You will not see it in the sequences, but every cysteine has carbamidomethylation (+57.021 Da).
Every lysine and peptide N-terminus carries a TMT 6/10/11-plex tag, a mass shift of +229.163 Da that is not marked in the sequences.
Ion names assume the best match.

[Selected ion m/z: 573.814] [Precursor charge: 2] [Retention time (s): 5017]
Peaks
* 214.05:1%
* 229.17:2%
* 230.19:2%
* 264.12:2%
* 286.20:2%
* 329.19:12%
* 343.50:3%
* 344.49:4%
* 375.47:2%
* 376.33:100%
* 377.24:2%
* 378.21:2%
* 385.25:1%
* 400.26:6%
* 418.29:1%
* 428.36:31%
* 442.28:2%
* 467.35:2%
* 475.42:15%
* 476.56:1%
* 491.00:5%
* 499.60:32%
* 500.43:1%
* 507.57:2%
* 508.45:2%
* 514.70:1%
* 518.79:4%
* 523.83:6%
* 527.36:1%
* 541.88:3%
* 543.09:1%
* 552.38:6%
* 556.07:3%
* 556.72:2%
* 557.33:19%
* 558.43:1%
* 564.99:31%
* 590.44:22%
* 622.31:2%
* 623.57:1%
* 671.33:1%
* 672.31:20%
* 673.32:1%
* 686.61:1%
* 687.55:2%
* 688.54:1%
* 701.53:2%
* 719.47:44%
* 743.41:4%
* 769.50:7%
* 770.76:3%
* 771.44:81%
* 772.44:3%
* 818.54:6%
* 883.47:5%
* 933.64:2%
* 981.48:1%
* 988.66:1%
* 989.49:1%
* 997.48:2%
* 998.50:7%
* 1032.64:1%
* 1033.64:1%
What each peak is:
  375.47 y3
  564.99 parent-H2O^2
Likeliest peptide: M(ox)FFTISR
Estimated confidence: fairly high, 90%
Mods: oxidation on M1
Calculated monoisotopic mass: 1145.6106 Da
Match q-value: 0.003
Organism: Homo sapiens
Precursor neutral mass: 1145.613 Da
Residues the ladder does not order: M1-T4, I5-R7

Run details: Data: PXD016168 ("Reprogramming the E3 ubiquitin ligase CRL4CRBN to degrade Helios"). Material from Homo sapiens was analysed. Sample conditions: run type: fraction series; strain: Jurkat; material: cells; health: T-cell acute lymphoblastic leukemia cell line; time: 4 hours; tmt channels: vehicle (DMSO) x3, ALV1 1 µM, ALV2 1 µM; fraction: 21. The peptides result from digestion with trypsin. Instrument and fragmentation method: Orbitrap Fusion Lumos, CID. Fragment tolerance: 0.5 m/z.